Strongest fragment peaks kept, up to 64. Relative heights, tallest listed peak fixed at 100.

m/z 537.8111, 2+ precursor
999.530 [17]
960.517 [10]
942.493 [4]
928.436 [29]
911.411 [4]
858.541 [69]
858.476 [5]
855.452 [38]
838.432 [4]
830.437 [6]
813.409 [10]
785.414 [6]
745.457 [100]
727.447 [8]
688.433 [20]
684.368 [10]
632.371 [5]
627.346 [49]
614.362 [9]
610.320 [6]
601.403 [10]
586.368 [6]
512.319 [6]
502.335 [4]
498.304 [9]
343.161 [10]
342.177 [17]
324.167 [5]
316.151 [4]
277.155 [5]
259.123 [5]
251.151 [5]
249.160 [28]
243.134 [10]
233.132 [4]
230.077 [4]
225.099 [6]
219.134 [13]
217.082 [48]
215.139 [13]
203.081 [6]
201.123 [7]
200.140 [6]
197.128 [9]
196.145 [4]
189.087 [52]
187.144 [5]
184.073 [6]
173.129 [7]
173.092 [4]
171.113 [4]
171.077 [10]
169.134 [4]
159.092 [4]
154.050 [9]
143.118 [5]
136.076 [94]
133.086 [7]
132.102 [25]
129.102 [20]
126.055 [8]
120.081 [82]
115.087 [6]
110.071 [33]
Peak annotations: 132.102 (y1) | 502.335 (y4) | 601.403 (y5) | 688.433 (y6) | 745.457 (y7) | 858.541 (y8) | 217.082 (b2) | 830.437 (b8) | 727.447 (y7-H2O) | 813.409 (b8-NH3) | 189.087 (a2)
Peptide candidates:
#1 SELGSVRTLL | secure, 99%
Elemental formula: C46H83N13O16
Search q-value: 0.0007
From protein: Plectin (PLEC, Q15149)
Protein positions: 3479-3488
Organism: Homo sapiens
Order taken from the database: S1-E2, R7-T8

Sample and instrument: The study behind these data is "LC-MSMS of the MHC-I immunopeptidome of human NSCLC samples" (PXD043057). Organism of origin: Homo sapiens. Conditions of this sample: material: lung tumor tissue; clinical group: non-small cell lung carcinoma; extract: MHC class I immunoprecipitation (W6/32), eluted peptides. Was there a digestion step? No, the peptides were measured without protease treatment. Analysis was carried out on orbitrap.